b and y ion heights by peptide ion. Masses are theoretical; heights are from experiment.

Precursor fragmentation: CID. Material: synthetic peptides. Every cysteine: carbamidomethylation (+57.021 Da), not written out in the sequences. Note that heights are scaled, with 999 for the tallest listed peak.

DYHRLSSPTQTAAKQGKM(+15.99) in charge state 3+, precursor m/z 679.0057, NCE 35
294.148 25 y2+
339.684 37 y6++
343.174 12 b5++
351.170 62 y3+
375.202 37 y7++
386.690 25 b6++
416.156 50 b3+
425.726 75 y8++
430.206 37 b7++
479.228 75 y4+
489.755 37 y9++
529.257 100 b9++
540.279 25 y10++
572.258 75 b4+
588.806 137 y11++
593.286 237 b10++
607.323 175 y5+
632.322 125 y12++
643.810 312 b11++
685.342 87 b5+
714.847 162 b13++
732.380 50 y14++
749.397 262 y7+
772.374 125 b6+
778.894 112 b14++
810.430 87 y15++
842.924 175 b15++
850.445 275 y8+
859.406 175 b7+
871.434 100 b16++
878.960 100 y16++
935.482 999 b17++
978.504 37 y9+
1057.506 75 b9+
1079.551 25 y10+
1176.604 12 y11+
1185.565 50 b10+
1357.650 12 b12+

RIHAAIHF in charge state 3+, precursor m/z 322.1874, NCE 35
166.086 693 y1+
204.129 885 b3++
239.648 397 b4++
244.137 68 y4++
270.192 329 b2+
275.166 340 b5++
279.655 340 y5++
303.145 204 y2+
331.708 136 b6++
348.185 148 y6++
400.238 999 b7++
407.251 863 b3+
416.229 375 y3+
478.288 45 b4+
487.266 488 y4+
549.326 193 b5+
558.303 511 y5+
662.410 386 b6+

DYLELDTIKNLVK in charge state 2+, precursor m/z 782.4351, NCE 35
246.181 60 y2+
279.098 230 b2+
357.747 30 y6++
359.265 60 y3+
392.182 200 b3+
408.271 30 y7++
465.785 30 y8++
473.308 270 y4+
521.224 250 b4+
522.327 200 y9++
546.285 30 b9++
586.848 300 y10++
601.403 350 y5+
603.306 120 b10++
634.308 210 b5+
643.390 789 y11++
659.848 120 b11++
709.382 60 b12++
714.487 220 y6+
724.922 999 y12++
749.335 170 b6+
815.535 549 y7+
850.383 220 b7+
930.562 969 y8+
963.467 200 b8+
1043.646 989 y9+
1091.562 60 b9+
1172.688 559 y10+
1205.605 240 b10+
1285.773 130 y11+
1318.689 240 b11+
1417.757 240 b12+